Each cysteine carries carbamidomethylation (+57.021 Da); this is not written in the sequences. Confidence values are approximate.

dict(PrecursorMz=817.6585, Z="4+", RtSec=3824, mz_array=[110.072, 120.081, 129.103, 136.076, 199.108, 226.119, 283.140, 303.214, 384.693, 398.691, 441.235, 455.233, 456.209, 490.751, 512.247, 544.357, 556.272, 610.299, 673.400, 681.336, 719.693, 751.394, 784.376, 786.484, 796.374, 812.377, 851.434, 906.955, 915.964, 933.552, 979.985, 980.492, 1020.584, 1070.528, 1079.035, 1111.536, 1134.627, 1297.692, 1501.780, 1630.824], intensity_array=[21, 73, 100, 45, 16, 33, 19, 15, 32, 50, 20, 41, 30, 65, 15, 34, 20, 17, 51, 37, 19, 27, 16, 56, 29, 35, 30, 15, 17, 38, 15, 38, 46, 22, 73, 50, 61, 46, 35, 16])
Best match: GNKPDFHLAMPTEQAEGFYNSFLEQLRK
Chance of being right: 99%
Elemental formula: C147H219N39O44S; Monoisotopic mass: 3266.5819 Da; Precursor error: +7.0 ppm; Intensity explained: 89%
Fragment annotation:
Imm-H: 110.07
Imm-F: 120.08
y1-H2O: 129.10
Imm-Y: 136.08
PT internal: 199.11
b3-NH3: 283.14
y2: 303.21
b7(2+): 398.69
b8(2+): 455.23
PTEQ internal: 456.21
b9(2+): 490.75
b5: 512.25
y4: 544.36
b10(2+): 556.27
PDFHL internal: 610.30
y5: 673.40
PDFHLA internal: 681.34
y18(3+): 719.69
y12(2+): 751.39
y6: 786.48
b7: 796.37
y14(2+): 851.43
y15-NH3(2+): 906.96
y7: 933.55
y16(2+): 979.99
b9: 980.49
y8: 1020.58
y18-NH3(2+): 1070.53
y18(2+): 1079.04
b10: 1111.54
y9: 1134.63
y10: 1297.69
y12: 1501.78
y13: 1630.82

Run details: Sampled organism(s): Homo sapiens. Experimental condition: strain: HEK293; material: cells; fraction: 06. Proteolysis was carried out with trypsin. Fragmentation = HCD.